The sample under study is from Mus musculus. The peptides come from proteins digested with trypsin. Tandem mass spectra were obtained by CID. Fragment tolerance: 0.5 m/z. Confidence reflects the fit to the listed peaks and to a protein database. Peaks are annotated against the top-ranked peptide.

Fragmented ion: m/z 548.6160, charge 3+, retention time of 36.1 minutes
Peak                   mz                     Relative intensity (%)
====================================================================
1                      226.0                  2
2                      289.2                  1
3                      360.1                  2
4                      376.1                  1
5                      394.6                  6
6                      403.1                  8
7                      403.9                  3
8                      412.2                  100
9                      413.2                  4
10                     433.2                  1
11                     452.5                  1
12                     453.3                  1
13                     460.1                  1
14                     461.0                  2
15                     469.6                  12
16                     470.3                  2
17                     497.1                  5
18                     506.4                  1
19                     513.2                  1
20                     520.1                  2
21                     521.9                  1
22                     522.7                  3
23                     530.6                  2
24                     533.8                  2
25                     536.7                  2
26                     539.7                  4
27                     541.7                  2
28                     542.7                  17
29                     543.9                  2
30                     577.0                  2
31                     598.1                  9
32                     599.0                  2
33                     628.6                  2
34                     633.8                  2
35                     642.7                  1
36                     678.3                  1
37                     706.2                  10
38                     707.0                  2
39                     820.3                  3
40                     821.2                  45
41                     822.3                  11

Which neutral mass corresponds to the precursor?
The value is 1642.826 Da, the product of (m/z − 1.00728) and 3.

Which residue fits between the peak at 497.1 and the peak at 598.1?
Measured gap 101.0 versus residue mass 101.0: a match to threonine (T).

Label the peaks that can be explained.
y3 +ANR: 360.1
y4 +H: 497.1
y5 +T: 598.1
y7(2+) +PQ: 412.2
y8(2+) +D: 469.6
b3 +(tmt)-FSL: 577.0
b4 +E: 706.2
b5 +D: 821.2
y7-H2O(2+): 403.1
b9-H2O(2+): 633.8
p-H2O(3+): 542.7
y5 M+1: 599.0
b4 M+1: 707.0
b5 M+1: 822.3

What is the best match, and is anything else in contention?
(tmt)-FSLEDPQTHANR, 99%

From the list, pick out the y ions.
y3, y4, y5, y7 and y8.

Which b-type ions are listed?
b3, b4 and b5.

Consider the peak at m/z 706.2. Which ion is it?
m/z 706.2 is assigned as b4, that is, the first 4 residues (FSLE), charge 1+.